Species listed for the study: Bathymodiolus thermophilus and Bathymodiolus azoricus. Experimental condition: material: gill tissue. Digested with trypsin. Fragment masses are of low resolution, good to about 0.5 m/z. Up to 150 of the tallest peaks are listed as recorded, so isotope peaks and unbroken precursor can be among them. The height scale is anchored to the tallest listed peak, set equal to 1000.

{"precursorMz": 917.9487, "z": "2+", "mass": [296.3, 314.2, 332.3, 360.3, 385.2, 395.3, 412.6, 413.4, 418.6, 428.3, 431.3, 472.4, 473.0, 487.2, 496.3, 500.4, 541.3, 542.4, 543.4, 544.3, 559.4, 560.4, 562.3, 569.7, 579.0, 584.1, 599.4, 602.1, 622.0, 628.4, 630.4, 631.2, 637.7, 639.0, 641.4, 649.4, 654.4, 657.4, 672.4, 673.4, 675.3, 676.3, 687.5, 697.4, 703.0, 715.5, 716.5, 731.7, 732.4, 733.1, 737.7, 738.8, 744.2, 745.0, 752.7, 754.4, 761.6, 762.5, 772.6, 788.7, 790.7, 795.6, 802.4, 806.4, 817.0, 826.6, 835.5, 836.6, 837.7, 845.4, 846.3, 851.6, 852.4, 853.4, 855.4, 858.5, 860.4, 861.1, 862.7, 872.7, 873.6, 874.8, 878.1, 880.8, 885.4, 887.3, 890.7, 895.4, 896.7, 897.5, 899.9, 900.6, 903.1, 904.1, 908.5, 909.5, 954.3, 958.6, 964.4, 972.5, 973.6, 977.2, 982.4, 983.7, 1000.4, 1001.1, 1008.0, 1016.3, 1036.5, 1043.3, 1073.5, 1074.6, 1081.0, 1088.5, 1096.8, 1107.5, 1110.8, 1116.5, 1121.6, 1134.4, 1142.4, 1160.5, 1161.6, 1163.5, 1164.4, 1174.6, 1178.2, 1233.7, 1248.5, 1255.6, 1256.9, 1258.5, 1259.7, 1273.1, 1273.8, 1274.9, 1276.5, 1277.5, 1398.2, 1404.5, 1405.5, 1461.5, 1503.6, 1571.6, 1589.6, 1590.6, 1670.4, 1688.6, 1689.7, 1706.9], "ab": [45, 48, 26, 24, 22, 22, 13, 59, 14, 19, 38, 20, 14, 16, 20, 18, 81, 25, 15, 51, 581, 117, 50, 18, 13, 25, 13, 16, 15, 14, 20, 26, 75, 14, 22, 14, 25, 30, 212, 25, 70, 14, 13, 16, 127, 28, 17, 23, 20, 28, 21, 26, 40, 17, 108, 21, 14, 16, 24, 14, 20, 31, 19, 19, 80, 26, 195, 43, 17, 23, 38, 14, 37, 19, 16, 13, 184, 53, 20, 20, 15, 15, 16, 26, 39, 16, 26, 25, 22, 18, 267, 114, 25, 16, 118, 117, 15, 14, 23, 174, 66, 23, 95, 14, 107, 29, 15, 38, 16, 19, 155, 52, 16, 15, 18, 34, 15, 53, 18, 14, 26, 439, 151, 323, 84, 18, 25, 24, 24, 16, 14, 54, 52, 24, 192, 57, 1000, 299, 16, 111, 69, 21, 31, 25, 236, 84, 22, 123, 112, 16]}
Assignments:
* 559.4 = y5
* 672.4 = y6
* 835.5 = y7
* 972.5 = y8
* 1073.5 = y9
* 1160.5 = y10
* 1273.8 = y11
* 1404.5 = y12
* 703.0 = y12++
* 1503.6 = y13
* 752.7 = y13++
* 817.0 = y14++
* 860.4 = y15++
* 562.3 = b5
* 675.3 = b6
* 1000.4 = b9
* 1163.5 = b10
* 1276.5 = b11
* 1589.6 = b14
* 1688.6 = b15
* 541.3 = y5-H2O
* 654.4 = y6-H2O
* 314.2 = b3-H2O
* 544.3 = b5-H2O
* 657.4 = b6-H2O
* 744.2 = b7-H2O
* 982.4 = b9-H2O
* 1258.5 = b11-H2O
* 1571.6 = b14-H2O
* 560.4 = y5 13C
* 673.4 = y6 13C
* 676.3 = b6 13C
* 745.0 = b7-H2O 13C
* 836.6 = y7 13C
* 973.6 = y8 13C
* 1074.6 = y9 13C
* 1161.6 = y10 13C
* 1164.4 = b10 13C
* 1274.9 = y11 13C
* 1277.5 = b11 13C
* 1405.5 = y12 13C
* 1590.6 = b14 13C
* 1689.7 = b15 13C
Plausible peptides:
#1 DSEVMLSTHYLPSEVK (0.99)
Elemental formula: C80H127N19O28S
Monoisotopic mass: 1833.8819 Da
Error: +0.5 ppm
Explained intensity: 68%
Bonds covered: 13 of 15
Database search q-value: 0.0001
Precursor neutral mass: 1833.883 Da
Stretches of unproven order: P12-E14